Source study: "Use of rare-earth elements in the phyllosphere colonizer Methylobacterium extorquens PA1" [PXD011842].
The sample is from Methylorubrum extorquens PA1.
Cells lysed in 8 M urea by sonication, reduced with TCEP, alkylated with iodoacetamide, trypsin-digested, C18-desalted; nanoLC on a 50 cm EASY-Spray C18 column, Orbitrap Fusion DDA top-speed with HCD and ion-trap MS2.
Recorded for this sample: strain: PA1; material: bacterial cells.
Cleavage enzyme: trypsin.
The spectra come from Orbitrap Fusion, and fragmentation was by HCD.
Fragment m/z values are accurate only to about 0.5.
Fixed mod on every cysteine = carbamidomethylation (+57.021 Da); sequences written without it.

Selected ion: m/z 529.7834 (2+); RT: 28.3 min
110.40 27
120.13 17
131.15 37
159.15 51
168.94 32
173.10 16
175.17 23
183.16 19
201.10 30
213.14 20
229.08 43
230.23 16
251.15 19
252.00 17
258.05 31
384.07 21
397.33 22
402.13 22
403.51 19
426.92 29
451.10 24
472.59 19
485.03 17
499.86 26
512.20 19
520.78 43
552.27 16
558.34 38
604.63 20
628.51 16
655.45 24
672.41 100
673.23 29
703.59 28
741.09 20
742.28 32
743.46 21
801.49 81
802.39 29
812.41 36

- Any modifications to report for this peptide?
  Negative.

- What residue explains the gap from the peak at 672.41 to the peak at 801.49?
  Gap 129.08: glutamate (E), residue mass 129.04.

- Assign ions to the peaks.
  175.17 [y1 +R], 558.34 [y5], 672.41 [y6 +N], 801.49 [y7 +E], 159.15 [b2 +SA], 258.05 [b3 +V], 131.15 [a2], 520.78 [precursor-18^2], 673.23 [y6 isotope], 802.39 [y7 isotope]

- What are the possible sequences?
  1) SAVENGVNLR - 0.99

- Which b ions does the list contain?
  b2 and b3.

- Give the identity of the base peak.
  At m/z 672.41 the ion is y6, which denotes the last 6 residues (NGVNLR), charge 1+.